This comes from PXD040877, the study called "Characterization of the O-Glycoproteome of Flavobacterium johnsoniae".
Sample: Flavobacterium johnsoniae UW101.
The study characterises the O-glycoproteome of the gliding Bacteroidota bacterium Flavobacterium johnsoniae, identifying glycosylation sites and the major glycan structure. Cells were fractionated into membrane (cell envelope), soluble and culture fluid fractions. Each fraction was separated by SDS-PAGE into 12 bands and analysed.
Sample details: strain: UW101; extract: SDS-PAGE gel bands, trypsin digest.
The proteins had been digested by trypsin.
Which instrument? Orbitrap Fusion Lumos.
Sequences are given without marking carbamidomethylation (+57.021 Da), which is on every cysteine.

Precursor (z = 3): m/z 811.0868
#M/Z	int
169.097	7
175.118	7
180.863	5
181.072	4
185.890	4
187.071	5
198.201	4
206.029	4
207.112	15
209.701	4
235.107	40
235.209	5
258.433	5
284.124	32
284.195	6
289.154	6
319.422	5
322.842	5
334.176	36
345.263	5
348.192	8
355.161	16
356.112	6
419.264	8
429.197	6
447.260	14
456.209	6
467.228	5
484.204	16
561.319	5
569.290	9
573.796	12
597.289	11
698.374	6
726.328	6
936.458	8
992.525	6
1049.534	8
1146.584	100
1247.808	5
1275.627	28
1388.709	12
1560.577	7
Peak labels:
  175.118 y1 +R
  561.319 y4 +CLL
  698.374 y5 +H
  1049.534 y8 +GFF
  1146.584 y9 +P
  573.796 y9²⁺
  1275.627 y10 +E
  1388.709 y11 +L
  936.458 y16²⁺
  235.107 b2 +YA
  334.176 b3 +V
  447.260 b4 +L
  207.112 a2
  419.264 a4
  169.097 int. PA
  187.071 int. AD
  284.124 int. PAD
  284.195 int. AVL
  355.161 int. PADA
  429.197 int. DAEL
  484.204 int. PADAE
  597.289 int. PADAEL
Top hit: YAVLIPADAELEPGFFHCLLR
Confidence: almost certain, 99%
Runners-up: none close
Modifications: only the fixed ones
Formula: C114H171N27O30S
Monoisotopic mass: 2430.2406 Da
Precursor mass error: -0.8 ppm
Matched intensity: 78%
Backbone bonds with an ion: 11 of 20
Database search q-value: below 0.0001
Neutral mass: 2430.239 Da